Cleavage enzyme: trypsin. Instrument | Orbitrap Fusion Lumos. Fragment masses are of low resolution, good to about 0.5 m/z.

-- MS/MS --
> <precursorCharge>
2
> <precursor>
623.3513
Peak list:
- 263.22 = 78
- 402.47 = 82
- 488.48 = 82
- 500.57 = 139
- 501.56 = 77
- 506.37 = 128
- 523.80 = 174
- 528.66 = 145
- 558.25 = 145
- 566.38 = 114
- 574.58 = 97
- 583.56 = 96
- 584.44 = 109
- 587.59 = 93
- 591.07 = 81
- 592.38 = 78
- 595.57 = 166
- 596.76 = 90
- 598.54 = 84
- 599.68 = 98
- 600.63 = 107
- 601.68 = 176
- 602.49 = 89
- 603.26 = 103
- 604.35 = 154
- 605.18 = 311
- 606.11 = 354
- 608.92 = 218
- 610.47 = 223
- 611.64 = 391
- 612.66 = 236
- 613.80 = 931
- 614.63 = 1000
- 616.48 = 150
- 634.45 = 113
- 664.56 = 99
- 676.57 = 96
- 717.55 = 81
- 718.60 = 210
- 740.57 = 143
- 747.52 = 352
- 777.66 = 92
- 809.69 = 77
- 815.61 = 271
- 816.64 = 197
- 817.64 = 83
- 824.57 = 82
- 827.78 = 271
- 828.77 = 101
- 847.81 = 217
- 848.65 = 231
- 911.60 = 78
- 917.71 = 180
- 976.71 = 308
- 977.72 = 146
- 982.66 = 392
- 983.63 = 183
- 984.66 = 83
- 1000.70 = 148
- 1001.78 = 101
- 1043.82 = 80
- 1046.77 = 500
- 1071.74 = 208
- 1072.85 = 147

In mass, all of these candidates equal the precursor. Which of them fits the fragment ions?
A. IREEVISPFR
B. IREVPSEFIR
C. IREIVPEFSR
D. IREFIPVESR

A.

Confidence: confident, 99%
Annotated peaks:
- y4, 506.37
- y6, 718.60
- y8, 976.71
- b6, 740.57
- b7, 827.78
- b9, 1071.74
- b5-NH3, 610.47
- b7-H2O, 809.69
- a9, 1043.82
- p-H2O 2+, 614.63
- b7 iso1, 828.77
- y8 iso1, 977.72
- b9 iso1, 1072.85